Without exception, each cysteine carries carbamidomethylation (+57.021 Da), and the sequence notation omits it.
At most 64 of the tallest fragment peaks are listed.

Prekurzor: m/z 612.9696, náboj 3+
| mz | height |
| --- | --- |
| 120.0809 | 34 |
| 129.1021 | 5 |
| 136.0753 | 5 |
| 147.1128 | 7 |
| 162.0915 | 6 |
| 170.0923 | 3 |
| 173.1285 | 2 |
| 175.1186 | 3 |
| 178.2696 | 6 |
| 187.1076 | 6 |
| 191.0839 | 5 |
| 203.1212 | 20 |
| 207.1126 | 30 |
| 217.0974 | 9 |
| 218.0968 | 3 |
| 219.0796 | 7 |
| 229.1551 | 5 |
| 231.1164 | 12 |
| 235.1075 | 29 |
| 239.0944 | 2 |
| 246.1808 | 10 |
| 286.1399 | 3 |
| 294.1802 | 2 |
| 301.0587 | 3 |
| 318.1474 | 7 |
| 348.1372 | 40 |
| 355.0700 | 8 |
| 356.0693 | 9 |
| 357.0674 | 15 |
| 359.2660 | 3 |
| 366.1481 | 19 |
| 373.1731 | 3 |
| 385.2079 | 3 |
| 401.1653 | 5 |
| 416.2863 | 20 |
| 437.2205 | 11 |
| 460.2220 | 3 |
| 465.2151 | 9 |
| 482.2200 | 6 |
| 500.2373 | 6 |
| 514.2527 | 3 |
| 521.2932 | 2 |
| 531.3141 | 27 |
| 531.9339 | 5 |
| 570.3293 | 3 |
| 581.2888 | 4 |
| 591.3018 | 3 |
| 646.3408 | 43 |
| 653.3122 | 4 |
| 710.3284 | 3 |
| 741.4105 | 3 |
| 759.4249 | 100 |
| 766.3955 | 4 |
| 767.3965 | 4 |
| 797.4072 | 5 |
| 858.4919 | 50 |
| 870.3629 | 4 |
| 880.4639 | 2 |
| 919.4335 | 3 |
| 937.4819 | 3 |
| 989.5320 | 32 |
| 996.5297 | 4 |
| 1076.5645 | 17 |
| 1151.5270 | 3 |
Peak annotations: imm(F) (120.0809); y1 (175.1186); a2 (187.1076); y3 (482.2200); y4 (581.2888); y5 (710.3284); b7-17 (766.3955); y6 (870.3629); y9 (1151.5270)
Candidate: DVIEKTPALCEVFCR
Confidence in the match: 90%
PTMs: only the fixed ones
Chemical formula: C79H129N21O25S2
Precursor mass error: -2.2 ppm
Matched intensity: 9%
Backbone bonds with an ion: 6 of 14
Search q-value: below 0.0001
From protein: Glutathione hydrolase 1 proenzyme (Ggt1, Q60928)
Taxon: Mus musculus

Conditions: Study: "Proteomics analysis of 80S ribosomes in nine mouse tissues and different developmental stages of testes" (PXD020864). Sample origin: Mus musculus. Conditions of this sample: material: kidney; time: adult; extract: 80S ribosome (monosome) proteins. The proteins had been digested by trypsin. Data were collected with HCD fragmentation on Orbitrap Fusion Lumos.